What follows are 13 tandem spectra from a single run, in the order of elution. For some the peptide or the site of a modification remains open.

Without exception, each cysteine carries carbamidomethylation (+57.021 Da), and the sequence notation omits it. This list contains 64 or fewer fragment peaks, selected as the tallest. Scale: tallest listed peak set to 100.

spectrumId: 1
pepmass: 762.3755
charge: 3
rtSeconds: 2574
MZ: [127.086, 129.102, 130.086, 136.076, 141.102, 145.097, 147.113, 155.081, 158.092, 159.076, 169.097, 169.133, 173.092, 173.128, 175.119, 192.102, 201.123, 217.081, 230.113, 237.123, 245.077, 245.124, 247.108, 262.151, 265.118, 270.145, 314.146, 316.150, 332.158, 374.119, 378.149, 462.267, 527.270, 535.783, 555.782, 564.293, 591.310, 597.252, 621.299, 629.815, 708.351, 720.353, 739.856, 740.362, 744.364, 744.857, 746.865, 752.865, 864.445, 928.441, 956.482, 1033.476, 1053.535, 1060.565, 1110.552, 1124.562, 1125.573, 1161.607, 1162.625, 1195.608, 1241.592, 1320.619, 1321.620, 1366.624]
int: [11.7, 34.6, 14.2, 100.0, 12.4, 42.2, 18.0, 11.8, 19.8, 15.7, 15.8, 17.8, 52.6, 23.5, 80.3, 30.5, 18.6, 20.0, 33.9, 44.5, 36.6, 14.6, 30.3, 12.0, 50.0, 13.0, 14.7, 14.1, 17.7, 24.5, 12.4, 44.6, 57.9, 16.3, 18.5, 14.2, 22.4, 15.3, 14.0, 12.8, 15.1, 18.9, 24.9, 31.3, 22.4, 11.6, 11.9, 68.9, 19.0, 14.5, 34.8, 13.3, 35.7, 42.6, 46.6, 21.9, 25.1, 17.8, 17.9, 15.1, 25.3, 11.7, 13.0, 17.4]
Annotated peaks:
y1 +R: 175.119
y9: 928.441
y11 +PV: 1124.562
b2 +TA: 173.092
b3 +G: 230.113
y1-NH3: 158.092
y7-CH4SO: 708.351
y9-CH4SO: 864.445
y11-CH4SO: 1060.565
y12-CH4SO: 1161.607
b2-H2O: 155.081
a2: 145.097
y11 iso1: 1125.573
Possible sequences:
* TAGTPATEDTITPVGVQM(+15.99)GHGAR selected as M+2, probability 0.60
* anything else, probability 0.40
Neutral mass: 2284.105 Da (M+2 peak)

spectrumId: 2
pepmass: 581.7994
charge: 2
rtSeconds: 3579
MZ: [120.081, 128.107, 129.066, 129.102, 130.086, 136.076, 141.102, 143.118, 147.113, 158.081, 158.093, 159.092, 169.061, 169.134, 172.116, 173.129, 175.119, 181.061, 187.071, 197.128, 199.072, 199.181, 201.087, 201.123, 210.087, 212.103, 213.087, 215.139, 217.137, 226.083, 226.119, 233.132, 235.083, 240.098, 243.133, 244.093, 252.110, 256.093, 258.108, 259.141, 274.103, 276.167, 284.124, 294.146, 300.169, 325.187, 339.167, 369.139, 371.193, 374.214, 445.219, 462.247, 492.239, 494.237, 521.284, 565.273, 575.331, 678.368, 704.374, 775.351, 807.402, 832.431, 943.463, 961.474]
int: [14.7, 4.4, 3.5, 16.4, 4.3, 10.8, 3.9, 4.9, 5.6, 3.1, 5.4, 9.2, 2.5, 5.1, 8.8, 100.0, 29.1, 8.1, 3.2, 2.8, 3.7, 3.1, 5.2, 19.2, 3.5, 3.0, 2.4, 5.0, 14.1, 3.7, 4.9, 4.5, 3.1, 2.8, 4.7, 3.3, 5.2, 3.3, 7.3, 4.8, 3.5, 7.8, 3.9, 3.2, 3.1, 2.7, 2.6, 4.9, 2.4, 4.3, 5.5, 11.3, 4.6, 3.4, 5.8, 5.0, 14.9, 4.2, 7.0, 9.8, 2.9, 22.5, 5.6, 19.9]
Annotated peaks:
y1 +R: 175.119
y2 +T: 276.167
y3 +W: 462.247
y4 +L: 575.331
y5 +E: 704.374
y7 +GA: 832.431
y8 +E: 961.474
b2 +SL: 201.123
y1-NH3: 158.093
y2-NH3: 259.141
y3-NH3: 445.219
y8-H2O: 943.463
a2: 173.129
internal GA: 129.066
internal EG-H2O: 169.061
internal EG: 187.071
internal AE: 201.087
internal LE-CO: 215.139
internal EGA-H2O: 240.098
internal LE: 243.133
internal EGA: 258.108
internal LW: 300.169
internal LEGA: 371.193
immonium W: 159.092
Possible sequences:
* SLEGAELWTR selected as M+1, probability 0.99
Matched intensity: 59%
Bond coverage: 7 of 9
Protein's organism: Treponema denticola
Neutral mass: 1161.584 Da (M+1 peak)

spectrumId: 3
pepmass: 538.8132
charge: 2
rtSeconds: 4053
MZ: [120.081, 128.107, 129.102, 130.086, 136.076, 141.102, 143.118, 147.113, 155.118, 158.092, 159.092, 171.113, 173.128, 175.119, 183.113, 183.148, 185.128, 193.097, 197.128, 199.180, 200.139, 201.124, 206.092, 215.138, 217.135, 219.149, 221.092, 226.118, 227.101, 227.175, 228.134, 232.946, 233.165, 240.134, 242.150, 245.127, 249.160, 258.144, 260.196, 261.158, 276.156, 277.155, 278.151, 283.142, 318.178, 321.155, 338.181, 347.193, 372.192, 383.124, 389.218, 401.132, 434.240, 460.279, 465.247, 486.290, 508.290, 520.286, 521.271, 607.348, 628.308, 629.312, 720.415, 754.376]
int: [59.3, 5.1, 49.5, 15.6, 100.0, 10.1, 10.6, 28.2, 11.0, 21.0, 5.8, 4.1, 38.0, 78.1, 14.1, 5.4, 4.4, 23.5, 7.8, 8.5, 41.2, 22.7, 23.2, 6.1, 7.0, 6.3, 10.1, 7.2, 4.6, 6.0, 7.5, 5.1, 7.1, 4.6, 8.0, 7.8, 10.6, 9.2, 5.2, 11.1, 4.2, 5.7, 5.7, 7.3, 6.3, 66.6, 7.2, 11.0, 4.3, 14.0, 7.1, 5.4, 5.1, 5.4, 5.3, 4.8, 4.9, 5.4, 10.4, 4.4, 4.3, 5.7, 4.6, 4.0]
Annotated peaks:
y1 +K: 147.113
y2 +E: 276.156
y3 +A: 347.193
y4 +L: 460.279
y5 +F: 607.348
y6 +L: 720.415
b2 +NI: 228.134
y1-H2O: 129.102
y1-NH3: 130.086
y2-H2O: 258.144
b3-H2O: 338.181
a2: 200.139
internal QLF: 389.218
immonium F: 120.081
Possible sequences:
* NIQLFLAEK selected as M+1, probability 0.95
Matched intensity: 28%
Bond coverage: 7 of 8
Protein's organism: Treponema denticola
Neutral mass: 1075.612 Da (M+1 peak)

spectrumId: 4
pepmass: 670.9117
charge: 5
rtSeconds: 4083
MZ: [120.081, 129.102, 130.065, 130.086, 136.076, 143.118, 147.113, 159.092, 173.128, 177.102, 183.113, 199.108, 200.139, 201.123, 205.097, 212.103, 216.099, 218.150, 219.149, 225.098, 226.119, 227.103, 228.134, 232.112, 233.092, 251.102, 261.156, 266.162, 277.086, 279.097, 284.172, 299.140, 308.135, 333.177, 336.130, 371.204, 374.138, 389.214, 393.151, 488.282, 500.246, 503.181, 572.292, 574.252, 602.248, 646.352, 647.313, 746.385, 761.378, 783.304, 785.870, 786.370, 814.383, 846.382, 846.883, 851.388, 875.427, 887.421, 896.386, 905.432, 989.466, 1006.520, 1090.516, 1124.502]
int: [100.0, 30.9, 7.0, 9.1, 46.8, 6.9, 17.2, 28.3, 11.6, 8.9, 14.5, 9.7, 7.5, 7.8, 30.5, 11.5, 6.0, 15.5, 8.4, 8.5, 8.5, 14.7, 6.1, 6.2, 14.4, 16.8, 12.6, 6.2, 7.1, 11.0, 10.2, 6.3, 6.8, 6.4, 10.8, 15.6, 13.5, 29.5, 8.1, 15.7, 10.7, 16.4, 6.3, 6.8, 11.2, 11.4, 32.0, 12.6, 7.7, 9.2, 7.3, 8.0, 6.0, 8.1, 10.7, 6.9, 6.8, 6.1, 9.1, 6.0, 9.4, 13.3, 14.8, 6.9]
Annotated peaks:
y1 +K: 147.113
y2 +N: 261.156
y4 +GA: 389.214
y5 +V: 488.282
y7 +GT: 646.352
y8 +D: 761.378
y10 +GS: 905.432
b2 +YD: 279.097
y1-H2O: 129.102
y1-NH3: 130.086
y4-H2O: 371.204
y10-H2O: 887.421
y16-NH3²⁺: 785.870
b8-H2O: 989.466
a2: 251.102
internal GLG: 228.134
immonium F: 120.081
immonium Y: 136.076
y16-NH3²⁺ iso1: 786.370
Possible sequences:
* YDPNFKLEDKDMHQAM(+15.99)FFGLGSDGTVGANK selected as M+2, probability 0.45
* YDPNFKLEDKDM(+15.99)HQAMFFGLGSDGTVGANK selected as M+2, probability 0.35
* anything else, probability 0.20
Too few site-determining ions to place the modification firmly.
Neutral mass: 3349.522 Da (M+2 peak)

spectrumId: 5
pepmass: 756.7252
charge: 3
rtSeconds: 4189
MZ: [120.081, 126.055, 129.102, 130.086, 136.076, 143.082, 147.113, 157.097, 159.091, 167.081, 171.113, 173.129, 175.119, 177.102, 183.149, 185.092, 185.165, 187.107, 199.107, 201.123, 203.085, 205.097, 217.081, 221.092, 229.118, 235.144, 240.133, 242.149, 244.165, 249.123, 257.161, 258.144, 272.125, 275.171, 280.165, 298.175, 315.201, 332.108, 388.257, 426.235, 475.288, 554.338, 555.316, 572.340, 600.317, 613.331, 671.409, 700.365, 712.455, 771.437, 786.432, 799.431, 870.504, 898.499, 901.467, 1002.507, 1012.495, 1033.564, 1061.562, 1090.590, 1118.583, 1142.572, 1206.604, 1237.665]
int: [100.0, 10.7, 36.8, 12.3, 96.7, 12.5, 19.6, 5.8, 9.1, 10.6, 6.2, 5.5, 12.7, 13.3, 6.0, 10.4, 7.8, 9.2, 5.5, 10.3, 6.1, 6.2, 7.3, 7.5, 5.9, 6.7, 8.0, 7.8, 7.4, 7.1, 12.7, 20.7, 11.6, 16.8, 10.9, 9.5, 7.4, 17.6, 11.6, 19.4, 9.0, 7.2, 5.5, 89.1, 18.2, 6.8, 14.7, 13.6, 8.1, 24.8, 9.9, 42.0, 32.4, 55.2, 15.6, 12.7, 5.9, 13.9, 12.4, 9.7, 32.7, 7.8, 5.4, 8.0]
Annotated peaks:
y1 +K: 147.113
y2 +Q: 275.171
y3 +L: 388.257
y4 +S: 475.288
y5 +P: 572.340
y6 +V: 671.409
y7 +D: 786.432
y8 +D: 901.467
y9 +T: 1002.507
y11 +GF: 1206.604
b5: 613.331
b6 +S: 700.365
b7 +V: 799.431
b8 +V: 898.499
b9 +Y: 1061.562
b10 +G: 1118.583
y1-H2O: 129.102
y1-NH3: 130.086
y2-H2O: 257.161
y2-NH3: 258.144
y5-NH3: 555.316
a2: 185.165
a7: 771.437
a8: 870.504
a9: 1033.564
a10: 1090.590
internal PS-CO: 157.097
internal PS-H2O: 167.081
internal SL-CO: 173.129
internal GF-CO: 177.102
internal PS: 185.092
internal SV: 187.107
internal SL: 201.123
internal GF: 205.097
internal TD: 217.081
internal YG: 221.092
internal VE: 229.118
internal LQ: 242.149
internal FT: 249.123
internal PSL-H2O: 280.165
internal PSL: 298.175
internal TDD: 332.108
internal PSLQ: 426.235
immonium F: 120.081
immonium Y: 136.076
Possible sequences:
* IVERDSVVYGFTDDVPSLQK selected as M+1, probability 0.99
Matched intensity: 85%
Bond coverage: 15 of 19
Protein's organism: Treponema denticola
Neutral mass: 2267.154 Da (M+1 peak)

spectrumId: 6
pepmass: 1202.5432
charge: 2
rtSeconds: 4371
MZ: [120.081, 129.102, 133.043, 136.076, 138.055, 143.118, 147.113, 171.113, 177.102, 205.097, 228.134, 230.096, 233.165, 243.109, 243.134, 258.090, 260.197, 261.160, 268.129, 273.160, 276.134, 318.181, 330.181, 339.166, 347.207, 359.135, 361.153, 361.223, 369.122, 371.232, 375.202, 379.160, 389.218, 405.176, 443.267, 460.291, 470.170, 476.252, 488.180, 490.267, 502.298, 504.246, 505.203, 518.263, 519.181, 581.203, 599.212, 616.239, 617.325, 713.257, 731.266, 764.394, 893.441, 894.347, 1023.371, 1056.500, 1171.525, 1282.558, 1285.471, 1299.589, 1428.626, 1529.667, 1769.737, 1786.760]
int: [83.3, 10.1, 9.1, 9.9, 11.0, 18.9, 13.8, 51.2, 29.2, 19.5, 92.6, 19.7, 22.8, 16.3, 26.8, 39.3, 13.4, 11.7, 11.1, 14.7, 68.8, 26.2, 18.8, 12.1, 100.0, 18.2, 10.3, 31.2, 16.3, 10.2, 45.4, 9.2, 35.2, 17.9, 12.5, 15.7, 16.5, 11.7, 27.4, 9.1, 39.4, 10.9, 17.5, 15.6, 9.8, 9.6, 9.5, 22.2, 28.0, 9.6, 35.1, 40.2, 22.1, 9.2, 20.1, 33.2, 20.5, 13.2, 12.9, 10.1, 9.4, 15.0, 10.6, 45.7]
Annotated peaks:
y1 +K: 147.113
y2 +I: 260.197
y4 +NQ: 502.298
y6 +FD: 764.394
y7 +E: 893.441
y8 +Y: 1056.500
y9 +D: 1171.525
y10 +Q: 1299.589
y11 +E: 1428.626
y12 +T: 1529.667
b2 +VA: 171.113
b3 +G: 228.134
b4 +F: 375.202
b6 +IE: 617.325
b15: 1786.760
y1-H2O: 129.102
y3-NH3: 371.232
y10-NH3: 1282.558
b15-NH3: 1769.737
a2: 143.118
a4: 347.207
internal GF-CO: 177.102
internal GF: 205.097
internal PC-CO: 230.096
internal FI-CO: 233.165
internal NQ: 243.109
internal IE: 243.134
internal PC: 258.090
internal FI: 261.160
internal AGF: 276.134
internal GFI: 318.181
internal AGFI: 389.218
internal EPCT: 488.180
internal FDNQ: 505.203
internal PCTEQ: 616.239
internal PCTEQD: 731.266
immonium F: 120.081
immonium C(cam): 133.043
immonium Y: 136.076
Possible sequences:
* VAGFIEPCTEQDYEFDNQIK selected as M+1, probability 0.99
Matched intensity: 77%
Bond coverage: 15 of 19
Protein's organism: Treponema denticola
Neutral mass: 2403.072 Da (M+1 peak)

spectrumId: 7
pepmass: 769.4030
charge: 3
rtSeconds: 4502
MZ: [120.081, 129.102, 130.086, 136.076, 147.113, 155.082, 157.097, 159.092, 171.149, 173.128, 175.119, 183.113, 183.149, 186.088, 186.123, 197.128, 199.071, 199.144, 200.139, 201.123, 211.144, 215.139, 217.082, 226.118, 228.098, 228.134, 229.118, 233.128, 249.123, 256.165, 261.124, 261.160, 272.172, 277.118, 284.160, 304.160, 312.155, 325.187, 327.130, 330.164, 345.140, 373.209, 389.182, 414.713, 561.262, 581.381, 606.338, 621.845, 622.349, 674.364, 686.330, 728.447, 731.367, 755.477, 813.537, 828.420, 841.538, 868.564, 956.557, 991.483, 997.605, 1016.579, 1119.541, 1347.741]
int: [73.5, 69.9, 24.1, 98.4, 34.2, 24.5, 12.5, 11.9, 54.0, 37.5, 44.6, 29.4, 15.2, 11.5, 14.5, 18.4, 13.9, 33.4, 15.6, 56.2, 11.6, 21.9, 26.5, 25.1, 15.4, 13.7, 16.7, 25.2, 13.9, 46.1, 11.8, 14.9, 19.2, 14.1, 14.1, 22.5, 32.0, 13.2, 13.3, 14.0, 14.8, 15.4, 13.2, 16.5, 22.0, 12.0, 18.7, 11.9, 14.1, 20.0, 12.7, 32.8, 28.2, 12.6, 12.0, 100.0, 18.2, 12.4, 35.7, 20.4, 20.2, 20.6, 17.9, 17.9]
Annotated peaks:
y1 +R: 175.119
y2 +P: 272.172
y6: 755.477
y7 +I: 868.564
y8 +E: 997.605
b2 +IS: 201.123
b3 +E: 330.164
b2-H2O: 183.113
b3-H2O: 312.155
a2: 173.128
immonium Y: 136.076
Possible sequences:
* ISEISDYTGENVEIELKLPR selected as M+1, probability 0.90
Matched intensity: 24%
Bond coverage: 7 of 19
Protein's organism: Treponema denticola
Neutral mass: 2305.187 Da (M+1 peak)

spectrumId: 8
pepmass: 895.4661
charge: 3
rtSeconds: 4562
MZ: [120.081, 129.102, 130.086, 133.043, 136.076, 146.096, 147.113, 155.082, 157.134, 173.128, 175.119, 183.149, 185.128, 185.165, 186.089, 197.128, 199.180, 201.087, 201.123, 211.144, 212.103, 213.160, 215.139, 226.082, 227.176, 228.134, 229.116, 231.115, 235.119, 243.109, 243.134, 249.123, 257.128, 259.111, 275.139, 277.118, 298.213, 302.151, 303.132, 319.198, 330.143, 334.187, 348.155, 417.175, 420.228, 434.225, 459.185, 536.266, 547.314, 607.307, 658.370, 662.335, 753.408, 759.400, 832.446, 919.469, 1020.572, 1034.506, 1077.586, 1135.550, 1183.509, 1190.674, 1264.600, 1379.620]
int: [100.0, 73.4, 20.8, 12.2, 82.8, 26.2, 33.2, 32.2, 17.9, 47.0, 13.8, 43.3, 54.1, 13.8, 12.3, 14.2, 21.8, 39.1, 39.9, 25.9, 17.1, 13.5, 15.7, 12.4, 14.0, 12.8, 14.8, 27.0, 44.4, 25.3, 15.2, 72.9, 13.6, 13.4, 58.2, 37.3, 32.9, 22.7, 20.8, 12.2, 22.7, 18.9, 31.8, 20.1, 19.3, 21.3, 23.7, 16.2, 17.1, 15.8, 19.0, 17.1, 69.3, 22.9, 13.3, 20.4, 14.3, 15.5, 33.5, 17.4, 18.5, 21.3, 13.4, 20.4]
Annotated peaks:
y1 +K: 147.113
y4 +MAA: 420.228
y7 +PHV: 753.408
y10 +GPL: 1020.572
y11 +G: 1077.586
y12 +I: 1190.674
b2 +EF: 277.118
b3 +A: 348.155
b10: 1183.509
y1-H2O: 129.102
y1-NH3: 130.086
y2-NH3: 201.123
b3-H2O: 330.143
b4-H2O: 459.185
a2: 249.123
internal GGP: 212.103
internal IGG: 228.134
internal VMA: 302.151
internal PHV: 334.187
internal PHVMA: 536.266
immonium F: 120.081
immonium C(cam): 133.043
Possible sequences:
* EFAEFVDKGCPLVIGGPLPHVMAAK selected as M+2, probability 0.90
Matched intensity: 42%
Bond coverage: 9 of 24
Protein's organism: Treponema denticola
Neutral mass: 2683.376 Da (M+2 peak)

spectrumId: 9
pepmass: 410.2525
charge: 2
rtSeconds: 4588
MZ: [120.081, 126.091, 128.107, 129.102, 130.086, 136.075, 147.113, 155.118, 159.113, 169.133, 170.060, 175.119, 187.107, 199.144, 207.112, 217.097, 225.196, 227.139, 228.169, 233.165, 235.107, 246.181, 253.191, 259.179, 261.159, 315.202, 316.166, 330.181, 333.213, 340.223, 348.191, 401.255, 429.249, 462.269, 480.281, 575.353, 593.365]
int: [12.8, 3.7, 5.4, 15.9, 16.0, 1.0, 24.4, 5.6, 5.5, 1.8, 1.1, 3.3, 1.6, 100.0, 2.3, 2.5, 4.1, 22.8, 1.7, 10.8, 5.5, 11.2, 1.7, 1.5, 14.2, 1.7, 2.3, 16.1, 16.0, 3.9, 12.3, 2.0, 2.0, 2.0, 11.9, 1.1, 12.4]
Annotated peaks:
y1 +K: 147.113
y2 +V: 246.181
y3 +S: 333.213
y4 +F: 480.281
y5 +L: 593.365
b2 +(+26.02)-SL: 227.139
b3 +L: 340.223
y1-H2O: 129.102
y1-NH3: 130.086
y2-H2O: 228.169
y3-H2O: 315.202
y4-H2O: 462.269
y5-H2O: 575.353
a2: 199.144
internal SV-CO: 159.113
internal SV: 187.107
internal FS-CO: 207.112
internal FS-H2O: 217.097
internal LF-CO: 233.165
internal FS: 235.107
internal LF: 261.159
internal LFS-H2O: 330.181
internal LFS: 348.191
immonium F: 120.081
Possible sequences:
* (+26.02)-SLLFSVK, probability 0.85
* anything else, probability 0.15
Matched intensity: 90%
Bond coverage: 5 of 6
Protein's organism: Treponema denticola
Neutral mass: 818.490 Da

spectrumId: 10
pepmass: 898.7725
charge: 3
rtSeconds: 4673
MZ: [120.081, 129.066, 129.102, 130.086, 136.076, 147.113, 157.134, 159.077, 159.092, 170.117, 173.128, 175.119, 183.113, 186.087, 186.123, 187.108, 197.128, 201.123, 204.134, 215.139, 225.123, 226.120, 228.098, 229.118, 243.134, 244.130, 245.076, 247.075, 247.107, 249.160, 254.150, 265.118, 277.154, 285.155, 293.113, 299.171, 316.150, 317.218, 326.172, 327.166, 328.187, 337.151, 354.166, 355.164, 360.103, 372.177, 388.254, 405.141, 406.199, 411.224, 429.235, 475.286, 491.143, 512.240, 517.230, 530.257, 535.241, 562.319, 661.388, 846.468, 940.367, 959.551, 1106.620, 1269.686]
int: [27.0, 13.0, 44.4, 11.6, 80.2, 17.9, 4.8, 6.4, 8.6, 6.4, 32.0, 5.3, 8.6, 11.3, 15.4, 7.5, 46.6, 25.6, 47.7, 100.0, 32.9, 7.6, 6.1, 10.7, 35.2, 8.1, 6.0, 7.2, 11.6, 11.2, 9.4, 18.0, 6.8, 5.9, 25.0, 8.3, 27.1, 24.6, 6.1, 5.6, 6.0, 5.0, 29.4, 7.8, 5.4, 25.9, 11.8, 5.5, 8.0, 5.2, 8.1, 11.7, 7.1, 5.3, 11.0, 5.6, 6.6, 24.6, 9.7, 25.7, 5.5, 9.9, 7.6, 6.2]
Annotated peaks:
y1 +K: 147.113
y2 +G: 204.134
y3 +I: 317.218
y4 +A: 388.254
y5 +S: 475.286
y6 +S: 562.319
y7 +V: 661.388
y9 +GQ: 846.468
y10 +I: 959.551
y11 +F: 1106.620
y12 +Y: 1269.686
b2 +EI: 243.134
b3 +E: 372.177
b4 +Y: 535.241
y1-H2O: 129.102
y1-NH3: 130.086
y2-H2O: 186.123
y2-NH3: 187.108
b2-H2O: 225.123
b3-H2O: 354.166
b4-H2O: 517.230
a2: 215.139
internal SA: 159.077
internal LS-CO: 173.128
internal LS-H2O: 183.113
internal GQ: 186.087
internal LS: 201.123
internal DK: 244.130
internal DE: 245.076
internal MD: 247.075
internal YL-CO: 249.160
internal EY-CO: 265.118
internal YL: 277.154
internal GQV: 285.155
internal EY: 293.113
internal IGQ: 299.171
internal DED: 360.103
internal SAMD: 405.141
internal IEY: 406.199
internal MDED: 491.143
immonium F: 120.081
immonium Y: 136.076
Possible sequences:
* EIEYLSAMDEDKYFIGQVSSAIGK selected as M+1, probability 0.99
Matched intensity: 79%
Bond coverage: 14 of 23
Protein's organism: Treponema denticola
Neutral mass: 2693.296 Da (M+1 peak)

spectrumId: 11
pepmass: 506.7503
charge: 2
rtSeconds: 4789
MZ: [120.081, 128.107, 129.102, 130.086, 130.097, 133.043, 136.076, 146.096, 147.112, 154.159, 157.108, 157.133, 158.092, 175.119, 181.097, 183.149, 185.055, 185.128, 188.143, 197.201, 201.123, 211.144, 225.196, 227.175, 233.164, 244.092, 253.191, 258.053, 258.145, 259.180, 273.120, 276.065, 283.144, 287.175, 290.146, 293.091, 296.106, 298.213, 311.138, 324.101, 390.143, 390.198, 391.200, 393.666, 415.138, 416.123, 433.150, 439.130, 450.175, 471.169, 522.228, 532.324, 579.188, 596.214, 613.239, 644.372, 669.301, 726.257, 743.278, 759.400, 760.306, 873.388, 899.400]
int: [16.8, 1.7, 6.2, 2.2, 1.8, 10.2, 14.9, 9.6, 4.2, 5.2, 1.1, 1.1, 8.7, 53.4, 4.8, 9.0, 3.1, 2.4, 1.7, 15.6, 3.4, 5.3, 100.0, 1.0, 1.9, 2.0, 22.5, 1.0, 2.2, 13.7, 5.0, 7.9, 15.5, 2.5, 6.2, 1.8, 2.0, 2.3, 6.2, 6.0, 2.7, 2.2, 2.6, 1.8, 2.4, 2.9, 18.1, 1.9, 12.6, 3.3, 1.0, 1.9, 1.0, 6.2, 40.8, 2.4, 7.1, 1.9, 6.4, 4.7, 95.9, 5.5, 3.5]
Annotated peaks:
y1 +R: 175.119
y2 +D: 290.146
y3 +C: 450.175
y4 +Y: 613.239
y5 +F: 760.306
y6 +L: 873.388
b2 +(+26.02)-IL: 253.191
y1-H2O: 157.108
y1-NH3: 158.092
y2-NH3: 273.120
y3-NH3: 433.150
y4-NH3: 596.214
y5-NH3: 743.278
a2: 225.196
internal CD: 276.065
internal FY-CO: 283.144
internal YC-CO: 296.106
internal FY: 311.138
internal YC: 324.101
internal YCD: 439.130
internal FYC: 471.169
immonium F: 120.081
immonium C(cam): 133.043
immonium Y: 136.076
Possible sequences:
* (+26.02)-ILFYCDR, probability 0.85
* anything else, probability 0.15
Matched intensity: 76%
Bond coverage: 6 of 6
Protein's organism: Treponema denticola
Neutral mass: 1011.486 Da

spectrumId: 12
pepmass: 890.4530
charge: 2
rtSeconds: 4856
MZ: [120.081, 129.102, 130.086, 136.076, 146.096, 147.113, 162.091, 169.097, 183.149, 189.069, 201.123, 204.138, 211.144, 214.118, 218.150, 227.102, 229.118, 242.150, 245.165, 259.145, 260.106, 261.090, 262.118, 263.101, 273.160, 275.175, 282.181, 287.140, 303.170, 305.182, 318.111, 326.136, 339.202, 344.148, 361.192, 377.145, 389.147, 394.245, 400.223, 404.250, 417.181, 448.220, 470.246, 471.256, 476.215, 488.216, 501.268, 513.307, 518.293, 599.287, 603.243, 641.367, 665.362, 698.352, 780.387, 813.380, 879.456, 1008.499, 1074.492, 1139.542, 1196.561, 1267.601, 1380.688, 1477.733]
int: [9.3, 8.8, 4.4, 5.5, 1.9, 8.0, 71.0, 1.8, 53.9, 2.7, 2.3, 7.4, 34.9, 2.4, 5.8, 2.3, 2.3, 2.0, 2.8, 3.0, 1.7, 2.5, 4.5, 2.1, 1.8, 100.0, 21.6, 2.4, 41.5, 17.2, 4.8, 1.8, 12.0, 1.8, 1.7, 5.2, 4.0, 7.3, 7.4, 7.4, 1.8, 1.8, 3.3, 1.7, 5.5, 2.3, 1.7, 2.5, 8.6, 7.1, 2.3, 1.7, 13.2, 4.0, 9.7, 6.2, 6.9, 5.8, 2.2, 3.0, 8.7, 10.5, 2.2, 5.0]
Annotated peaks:
y1 +K: 147.113
y2 +A: 218.150
y3 +S: 305.182
y4 +V: 404.250
y5 +N: 518.293
y6 +F: 665.362
y7 +D: 780.387
y8 +V: 879.456
y9 +E: 1008.499
y10 +M: 1139.542
y11 +G: 1196.561
y12 +A: 1267.601
y13 +L: 1380.688
y14 +P: 1477.733
b2 +(+26.02)-LY: 303.170
b3 +P: 400.223
b4 +L: 513.307
b6 +AG: 641.367
y1-H2O: 129.102
y1-NH3: 130.086
y2-NH3: 201.123
y5-NH3: 501.268
a2: 275.175
internal PL-CO: 183.149
internal GM: 189.069
internal PL: 211.144
internal NV: 214.118
internal EV: 229.118
internal LAG: 242.150
internal AGM: 260.106
internal ME: 261.090
internal FN: 262.118
internal DF: 263.101
internal PLA: 282.181
internal GME: 318.111
internal EVD-H2O: 326.136
internal PLAG: 339.202
internal EVD: 344.148
internal DFN: 377.145
internal AGME: 389.147
internal GMEV: 417.181
internal FNVS: 448.220
internal PLAGM: 470.246
internal VDFN: 476.215
internal PLAGME: 599.287
immonium F: 120.081
immonium Y: 136.076
Possible sequences:
* (+26.02)-LYPLAGMEVDFNVSAK, probability 0.90
Matched intensity: 80%
Bond coverage: 14 of 15
Protein's organism: Treponema denticola
Neutral mass: 1778.891 Da

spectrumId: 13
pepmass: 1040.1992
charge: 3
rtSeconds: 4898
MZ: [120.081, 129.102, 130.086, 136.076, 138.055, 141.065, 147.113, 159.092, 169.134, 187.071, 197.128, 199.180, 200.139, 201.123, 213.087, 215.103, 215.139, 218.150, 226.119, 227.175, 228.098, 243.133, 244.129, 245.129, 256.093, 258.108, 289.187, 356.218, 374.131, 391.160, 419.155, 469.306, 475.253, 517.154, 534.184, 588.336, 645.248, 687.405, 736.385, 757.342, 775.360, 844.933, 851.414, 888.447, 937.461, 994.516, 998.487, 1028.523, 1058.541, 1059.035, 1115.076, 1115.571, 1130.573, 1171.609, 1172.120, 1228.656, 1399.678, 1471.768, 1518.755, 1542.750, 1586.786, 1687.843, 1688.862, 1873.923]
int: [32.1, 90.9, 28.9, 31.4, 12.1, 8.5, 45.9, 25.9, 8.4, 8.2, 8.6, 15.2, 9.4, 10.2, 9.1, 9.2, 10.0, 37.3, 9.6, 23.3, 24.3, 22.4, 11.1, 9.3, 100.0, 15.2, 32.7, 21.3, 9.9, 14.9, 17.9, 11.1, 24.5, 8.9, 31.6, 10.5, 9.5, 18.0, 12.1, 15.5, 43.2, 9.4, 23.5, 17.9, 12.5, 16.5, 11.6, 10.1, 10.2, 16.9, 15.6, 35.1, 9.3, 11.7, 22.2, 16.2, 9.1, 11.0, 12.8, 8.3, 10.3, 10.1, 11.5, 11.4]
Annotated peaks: nothing assigned
Possible sequences: none found
Neutral mass: 3117.576 Da

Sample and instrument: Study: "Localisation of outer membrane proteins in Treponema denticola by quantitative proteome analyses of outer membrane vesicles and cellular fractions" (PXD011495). The sample material stems from Treponema denticola ATCC 35405. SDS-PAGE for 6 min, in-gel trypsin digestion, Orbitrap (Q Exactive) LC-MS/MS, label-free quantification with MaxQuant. Experimental condition: strain: ATCC 35405. Proteolytic enzyme: trypsin. Tandem mass spectra were obtained on Q Exactive.